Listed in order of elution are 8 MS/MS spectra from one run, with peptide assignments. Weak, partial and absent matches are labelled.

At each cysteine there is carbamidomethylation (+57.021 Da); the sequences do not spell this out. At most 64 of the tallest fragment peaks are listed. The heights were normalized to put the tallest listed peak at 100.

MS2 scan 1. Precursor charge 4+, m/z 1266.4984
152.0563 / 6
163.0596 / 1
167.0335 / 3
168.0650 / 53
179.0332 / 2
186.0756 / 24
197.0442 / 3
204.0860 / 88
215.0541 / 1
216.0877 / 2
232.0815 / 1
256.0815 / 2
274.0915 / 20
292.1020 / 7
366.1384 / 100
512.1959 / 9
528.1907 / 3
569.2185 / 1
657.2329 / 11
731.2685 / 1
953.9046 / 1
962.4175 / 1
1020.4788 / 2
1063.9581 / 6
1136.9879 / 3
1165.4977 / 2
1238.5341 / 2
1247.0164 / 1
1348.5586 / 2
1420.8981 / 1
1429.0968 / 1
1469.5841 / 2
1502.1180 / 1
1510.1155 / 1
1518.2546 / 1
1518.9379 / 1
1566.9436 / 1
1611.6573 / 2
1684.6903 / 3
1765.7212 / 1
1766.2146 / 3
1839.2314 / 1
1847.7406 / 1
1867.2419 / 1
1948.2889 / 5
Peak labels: none
ID: no confident match

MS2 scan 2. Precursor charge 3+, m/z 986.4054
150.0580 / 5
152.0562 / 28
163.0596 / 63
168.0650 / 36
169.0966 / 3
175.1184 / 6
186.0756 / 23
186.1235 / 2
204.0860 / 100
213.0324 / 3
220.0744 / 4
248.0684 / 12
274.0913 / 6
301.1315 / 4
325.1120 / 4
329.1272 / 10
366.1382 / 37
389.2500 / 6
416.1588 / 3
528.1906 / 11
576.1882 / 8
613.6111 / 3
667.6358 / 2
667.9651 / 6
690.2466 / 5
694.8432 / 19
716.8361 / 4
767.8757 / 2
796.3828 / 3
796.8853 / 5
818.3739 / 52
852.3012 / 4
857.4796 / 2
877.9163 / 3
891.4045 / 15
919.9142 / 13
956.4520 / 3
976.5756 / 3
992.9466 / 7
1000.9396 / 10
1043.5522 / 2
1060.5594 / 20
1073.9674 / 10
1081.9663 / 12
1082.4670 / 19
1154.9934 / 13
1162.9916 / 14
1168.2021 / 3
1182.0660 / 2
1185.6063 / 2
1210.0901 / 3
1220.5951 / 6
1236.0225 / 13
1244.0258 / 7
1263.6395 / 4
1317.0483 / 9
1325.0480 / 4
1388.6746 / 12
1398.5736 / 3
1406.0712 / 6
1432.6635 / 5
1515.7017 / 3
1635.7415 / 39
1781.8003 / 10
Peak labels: 175.1184 [y1], 389.2500 [y3], 857.4796 [y8], 1185.6063 [y11], 248.0684 [b2], 416.1588 [b4], 576.1882 [b5], 186.1235 [y3-H2O++], 220.0744 [a2], 168.0650 [HexNAc-2H2O oxonium], 186.0756 [HexNAc-H2O oxonium], 204.0860 [HexNAc oxonium], 366.1382 [HexHexNAc oxonium], 528.1906 [Hex2HexNAc oxonium], 613.6111 [Y2+++], 667.6358 [Y3+++], 716.8361 [Y0++], 818.3739 [Y1++], 891.4045 [Y1+Fuc++], 919.9142 [Y2++], 992.9466 [Y2+Fuc++], 1000.9396 [Y3++], 1081.9663 [Y4++], 1162.9916 [Y5++], 1432.6635 [Y0], 1635.7415 [Y1], 1781.8003 [Y1+Fuc], 169.0966 [int(PA)], 329.1272 [int(CPA)], 1082.4670 [Y4++ 13C]
ID: SCPACPGSN[Glycan:HexNAc2Hex6Fuc1]ITIR (90%)
Mods: an N-glycan of composition HexNAc2Hex6Fuc1 on N9
Calculated mass: 2956.1935 Da
Matched intensity: 62%
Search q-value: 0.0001

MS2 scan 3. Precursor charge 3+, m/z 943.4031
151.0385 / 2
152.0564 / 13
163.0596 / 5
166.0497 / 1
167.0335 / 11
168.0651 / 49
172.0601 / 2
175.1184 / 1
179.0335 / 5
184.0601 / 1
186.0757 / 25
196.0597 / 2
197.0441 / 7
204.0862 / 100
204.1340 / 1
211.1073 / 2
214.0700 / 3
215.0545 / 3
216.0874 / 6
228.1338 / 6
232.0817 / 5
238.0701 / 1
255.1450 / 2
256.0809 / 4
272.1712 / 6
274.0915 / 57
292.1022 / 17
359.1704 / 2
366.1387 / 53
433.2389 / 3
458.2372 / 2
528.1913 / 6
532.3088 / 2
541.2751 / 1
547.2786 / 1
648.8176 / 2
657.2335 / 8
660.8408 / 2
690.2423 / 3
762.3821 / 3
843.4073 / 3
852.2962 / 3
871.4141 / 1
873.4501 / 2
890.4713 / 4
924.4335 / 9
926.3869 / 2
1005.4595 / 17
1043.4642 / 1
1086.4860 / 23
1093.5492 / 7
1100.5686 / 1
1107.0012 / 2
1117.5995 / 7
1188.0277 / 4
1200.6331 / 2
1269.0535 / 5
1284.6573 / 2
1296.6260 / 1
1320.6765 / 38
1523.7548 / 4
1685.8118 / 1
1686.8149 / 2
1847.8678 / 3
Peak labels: 204.1340 [y2], 433.2389 [y4], 532.3088 [y5], 890.4713 [y8], 228.1338 [b2], 873.4501 [y8-NH3], 211.1073 [b2-NH3], 168.0651 [HexNAc-2H2O oxonium], 186.0757 [HexNAc-H2O oxonium], 204.0862 [HexNAc oxonium], 274.0915 [NeuAc-H2O oxonium], 292.1022 [NeuAc oxonium], 366.1387 [HexHexNAc oxonium], 528.1913 [Hex2HexNAc oxonium], 657.2335 [HexHexNAcNeuAc oxonium], 660.8408 [Y1++], 762.3821 [Y2++], 843.4073 [Y3++], 924.4335 [Y4++], 1005.4595 [Y5++], 1117.5995 [Y0], 1320.6765 [Y1], 1523.7548 [Y2], 1685.8118 [Y3], 1847.8678 [Y4], 359.1704 [int(PFN)], 458.2372 [int(PFNV)], 1686.8149 [Y3 13C]
ID: VQPFN[Glycan:HexNAc3Hex5NeuAc1]VTQGK (90%)
Mods: an N-glycan of composition HexNAc3Hex5NeuAc1 on N5
Calculated mass: 2827.1904 Da
Matched intensity: 75%
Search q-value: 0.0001

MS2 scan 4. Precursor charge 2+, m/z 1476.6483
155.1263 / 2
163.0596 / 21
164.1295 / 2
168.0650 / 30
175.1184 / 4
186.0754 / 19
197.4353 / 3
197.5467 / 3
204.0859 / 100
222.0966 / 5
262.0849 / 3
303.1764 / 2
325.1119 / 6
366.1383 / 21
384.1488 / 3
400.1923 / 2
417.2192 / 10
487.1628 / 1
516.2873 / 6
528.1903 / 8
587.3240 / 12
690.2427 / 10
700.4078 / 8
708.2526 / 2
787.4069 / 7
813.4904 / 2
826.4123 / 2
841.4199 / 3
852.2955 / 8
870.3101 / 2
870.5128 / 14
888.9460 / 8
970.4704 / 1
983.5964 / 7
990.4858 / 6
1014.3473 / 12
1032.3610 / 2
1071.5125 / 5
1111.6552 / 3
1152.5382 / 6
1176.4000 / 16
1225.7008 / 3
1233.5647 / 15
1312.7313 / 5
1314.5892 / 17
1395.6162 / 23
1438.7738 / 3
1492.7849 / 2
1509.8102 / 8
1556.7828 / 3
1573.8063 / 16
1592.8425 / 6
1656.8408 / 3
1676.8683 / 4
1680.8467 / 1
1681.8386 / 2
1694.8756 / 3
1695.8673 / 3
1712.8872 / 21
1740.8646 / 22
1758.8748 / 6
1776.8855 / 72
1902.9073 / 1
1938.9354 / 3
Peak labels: 175.1184 [y1], 303.1764 [y2], 417.2192 [y3], 516.2873 [y4], 587.3240 [y5], 700.4078 [y6], 813.4904 [y7], 870.5128 [y8], 983.5964 [y9], 1111.6552 [y10], 1225.7008 [y11], 1312.7313 [y12], 262.0849 [b2], 400.1923 [y3-NH3], 970.4704 [b9-NH3], 168.0650 [HexNAc-2H2O oxonium], 186.0754 [HexNAc-H2O oxonium], 204.0859 [HexNAc oxonium], 366.1383 [HexHexNAc oxonium], 528.1903 [Hex2HexNAc oxonium], 787.4069 [Y0++], 888.9460 [Y1++], 990.4858 [Y2++], 1071.5125 [Y3++], 1152.5382 [Y4++], 1233.5647 [Y5++], 1573.8063 [Y0], 1776.8855 [Y1]
ID: N[Glycan:HexNAc2Hex6]M[Oxidation]SNQLGLLAVNQR (90%)
Mods: an N-glycan of composition HexNAc2Hex6 on N1 and oxidation on M2
Calculated mass: 2951.2799 Da
Matched intensity: 63%
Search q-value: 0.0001

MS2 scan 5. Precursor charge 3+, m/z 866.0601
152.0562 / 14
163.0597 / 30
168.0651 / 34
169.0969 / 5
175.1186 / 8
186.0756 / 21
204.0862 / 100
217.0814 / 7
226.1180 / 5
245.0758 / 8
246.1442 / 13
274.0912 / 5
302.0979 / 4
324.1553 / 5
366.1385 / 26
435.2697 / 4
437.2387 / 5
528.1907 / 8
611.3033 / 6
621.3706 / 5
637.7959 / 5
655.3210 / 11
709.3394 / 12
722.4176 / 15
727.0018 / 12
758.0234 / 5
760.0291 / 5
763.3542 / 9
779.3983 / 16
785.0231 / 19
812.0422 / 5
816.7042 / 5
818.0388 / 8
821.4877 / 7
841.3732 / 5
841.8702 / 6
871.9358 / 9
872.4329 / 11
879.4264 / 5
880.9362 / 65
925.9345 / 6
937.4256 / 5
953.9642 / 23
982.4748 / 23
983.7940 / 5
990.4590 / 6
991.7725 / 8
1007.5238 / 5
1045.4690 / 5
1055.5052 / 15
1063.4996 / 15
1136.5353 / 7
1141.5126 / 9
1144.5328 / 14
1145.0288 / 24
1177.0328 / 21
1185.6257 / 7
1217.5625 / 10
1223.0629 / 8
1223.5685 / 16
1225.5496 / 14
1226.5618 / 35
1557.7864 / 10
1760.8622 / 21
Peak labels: 175.1186 [y1], 435.2697 [y3], 621.3706 [y5], 722.4176 [y6], 821.4877 [y7], 1185.6257 [y10], 245.0758 [b2], 937.4256 [b8], 217.0814 [a2], 168.0651 [HexNAc-2H2O oxonium], 186.0756 [HexNAc-H2O oxonium], 204.0862 [HexNAc oxonium], 366.1385 [HexHexNAc oxonium], 528.1907 [Hex2HexNAc oxonium], 655.3210 [Y2+++], 709.3394 [Y3+++], 763.3542 [Y4+++], 779.3983 [Y0++], 880.9362 [Y1++], 953.9642 [Y1+Fuc++], 982.4748 [Y2++], 1055.5052 [Y2+Fuc++], 1063.4996 [Y3++], 1144.5328 [Y4++], 1225.5496 [Y5++], 1557.7864 [Y0], 1760.8622 [Y1], 1145.0288 [Y4++ 13C]
ID: EDKSYN[Glycan:HexNAc2Hex3Fuc1]VTSVLFR (90%)
Mods: an N-glycan of composition HexNAc2Hex3Fuc1 on N6
Calculated mass: 2595.1586 Da
Matched intensity: 61%
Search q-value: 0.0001

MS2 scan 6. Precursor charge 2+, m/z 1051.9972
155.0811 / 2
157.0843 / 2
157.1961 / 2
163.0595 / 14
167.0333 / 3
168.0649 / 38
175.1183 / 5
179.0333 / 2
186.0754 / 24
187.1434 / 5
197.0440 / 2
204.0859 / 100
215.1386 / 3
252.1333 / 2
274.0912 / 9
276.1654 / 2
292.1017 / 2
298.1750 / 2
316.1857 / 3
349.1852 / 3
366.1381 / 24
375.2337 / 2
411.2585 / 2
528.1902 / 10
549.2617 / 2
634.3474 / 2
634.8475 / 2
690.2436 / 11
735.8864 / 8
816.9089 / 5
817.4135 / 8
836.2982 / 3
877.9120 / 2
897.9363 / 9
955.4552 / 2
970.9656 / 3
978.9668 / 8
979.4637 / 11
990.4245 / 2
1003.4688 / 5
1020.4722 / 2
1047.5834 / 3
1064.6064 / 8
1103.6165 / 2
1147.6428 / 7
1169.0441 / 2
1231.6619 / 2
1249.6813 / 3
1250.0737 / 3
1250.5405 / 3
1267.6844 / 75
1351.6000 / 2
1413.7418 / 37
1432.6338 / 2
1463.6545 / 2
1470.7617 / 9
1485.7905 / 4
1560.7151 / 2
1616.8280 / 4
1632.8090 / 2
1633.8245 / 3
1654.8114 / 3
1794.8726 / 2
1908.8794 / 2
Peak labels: 175.1183 [y1], 276.1654 [y2], 375.2337 [y3], 215.1386 [b2], 316.1857 [b3], 298.1750 [b3-H2O], 411.2585 [b4-H2O], 187.1434 [a2], 168.0649 [HexNAc-2H2O oxonium], 186.0754 [HexNAc-H2O oxonium], 204.0859 [HexNAc oxonium], 366.1381 [HexHexNAc oxonium], 528.1902 [Hex2HexNAc oxonium], 634.3474 [Y1++], 735.8864 [Y2++], 816.9089 [Y3++], 897.9363 [Y4++], 978.9668 [Y5++], 1064.6064 [Y0], 1267.6844 [Y1], 1413.7418 [Y1+Fuc], 1470.7617 [Y2], 1616.8280 [Y2+Fuc], 1632.8090 [Y3], 1794.8726 [Y4], 634.8475 [Y1++ 13C], 817.4135 [Y3++ 13C], 979.4637 [Y5++ 13C], 1633.8245 [Y3 13C]
ID: TLTLFNVTR, glycosylated (about 1038 Da of glycan, composition uncertain) (90%)

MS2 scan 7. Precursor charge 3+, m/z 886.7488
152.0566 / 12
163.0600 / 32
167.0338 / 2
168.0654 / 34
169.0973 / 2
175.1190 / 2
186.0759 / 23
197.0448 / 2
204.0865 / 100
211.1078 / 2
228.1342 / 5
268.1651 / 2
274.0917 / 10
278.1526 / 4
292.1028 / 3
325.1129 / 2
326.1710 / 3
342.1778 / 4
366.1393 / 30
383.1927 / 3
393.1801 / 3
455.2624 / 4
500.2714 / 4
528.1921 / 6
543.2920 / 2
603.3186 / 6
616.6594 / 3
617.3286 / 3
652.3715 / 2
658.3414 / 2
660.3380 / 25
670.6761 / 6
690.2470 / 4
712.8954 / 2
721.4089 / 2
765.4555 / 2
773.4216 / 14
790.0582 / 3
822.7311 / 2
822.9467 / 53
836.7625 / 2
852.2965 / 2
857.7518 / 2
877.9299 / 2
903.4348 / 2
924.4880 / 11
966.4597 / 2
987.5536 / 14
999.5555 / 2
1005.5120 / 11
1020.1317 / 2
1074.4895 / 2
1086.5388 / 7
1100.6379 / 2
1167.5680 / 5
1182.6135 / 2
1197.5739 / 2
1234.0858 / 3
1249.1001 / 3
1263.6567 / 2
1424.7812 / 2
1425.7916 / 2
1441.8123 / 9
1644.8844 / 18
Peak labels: 278.1526 [y2], 393.1801 [y3], 603.3186 [y5], 660.3380 [y6], 773.4216 [y7], 987.5536 [y9], 1100.6379 [y10], 228.1342 [b2], 342.1778 [b3], 455.2624 [b4], 211.1078 [b2-NH3], 652.3715 [b6-NH3], 765.4555 [b7-NH3], 168.0654 [HexNAc-2H2O oxonium], 186.0759 [HexNAc-H2O oxonium], 204.0865 [HexNAc oxonium], 366.1393 [HexHexNAc oxonium], 528.1921 [Hex2HexNAc oxonium], 616.6594 [Y2+++], 670.6761 [Y3+++], 721.4089 [Y0++], 822.9467 [Y1++], 924.4880 [Y2++], 1005.5120 [Y3++], 1086.5388 [Y4++], 1167.5680 [Y5++], 1441.8123 [Y0], 1644.8844 [Y1], 268.1651 [int(IGP)], 326.1710 [int(PLD)], 383.1927 [int(GPLD)]
ID: LNNITIIGPLDMK, glycosylated (about 1216 Da of glycan, composition uncertain) (90%)

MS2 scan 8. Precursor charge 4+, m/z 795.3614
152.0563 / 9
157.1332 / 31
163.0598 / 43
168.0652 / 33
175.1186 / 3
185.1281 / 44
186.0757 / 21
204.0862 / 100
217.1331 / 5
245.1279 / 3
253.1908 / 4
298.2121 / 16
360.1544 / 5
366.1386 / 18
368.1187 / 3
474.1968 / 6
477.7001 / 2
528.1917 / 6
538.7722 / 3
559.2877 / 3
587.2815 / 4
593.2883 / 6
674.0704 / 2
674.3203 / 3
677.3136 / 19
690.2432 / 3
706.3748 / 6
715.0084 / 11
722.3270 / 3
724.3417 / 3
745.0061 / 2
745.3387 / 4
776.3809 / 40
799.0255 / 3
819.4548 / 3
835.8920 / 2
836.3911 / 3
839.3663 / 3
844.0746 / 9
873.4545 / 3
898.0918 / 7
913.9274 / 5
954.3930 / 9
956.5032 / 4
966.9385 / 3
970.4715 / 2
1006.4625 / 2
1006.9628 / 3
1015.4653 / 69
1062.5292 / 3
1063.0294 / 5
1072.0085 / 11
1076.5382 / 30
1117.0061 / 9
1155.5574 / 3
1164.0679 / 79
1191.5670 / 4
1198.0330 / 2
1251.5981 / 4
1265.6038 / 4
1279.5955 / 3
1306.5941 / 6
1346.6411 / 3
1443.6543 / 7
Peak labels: 175.1186 [y1], 873.4545 [y7], 913.9274 [y15++], 970.4715 [y16++], 185.1281 [b2], 298.2121 [b3], 1251.5981 [b11], 157.1332 [a2], 168.0652 [HexNAc-2H2O oxonium], 186.0757 [HexNAc-H2O oxonium], 204.0862 [HexNAc oxonium], 366.1386 [HexHexNAc oxonium], 528.1917 [Hex2HexNAc oxonium], 776.3809 [Y1+++], 844.0746 [Y2+++], 898.0918 [Y3+++], 1062.5292 [Y0++], 1164.0679 [Y1++], 1265.6038 [Y2++], 1346.6411 [Y3++], 217.1331 [int(PF-CO)], 245.1279 [int(PF)], 360.1544 [int(PFD)], 368.1187 [int(HDD)], 474.1968 [int(PFDN)], 587.2815 [int(PFDNL)], 724.3417 [int(PFDNLH)], 1063.0294 [Y0++ 13C]
ID: ALLPFDNLHDDPCLLTN[Glycan:HexNAc2Hex4]R (90%)
Mods: an N-glycan of composition HexNAc2Hex4 on N17
Calculated mass: 3177.4170 Da
Matched intensity: 61%
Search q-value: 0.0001

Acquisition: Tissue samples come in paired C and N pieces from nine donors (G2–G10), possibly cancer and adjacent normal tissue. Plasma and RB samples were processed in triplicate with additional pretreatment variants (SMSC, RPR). Protease used: trypsin. Fragmentation used: HCD.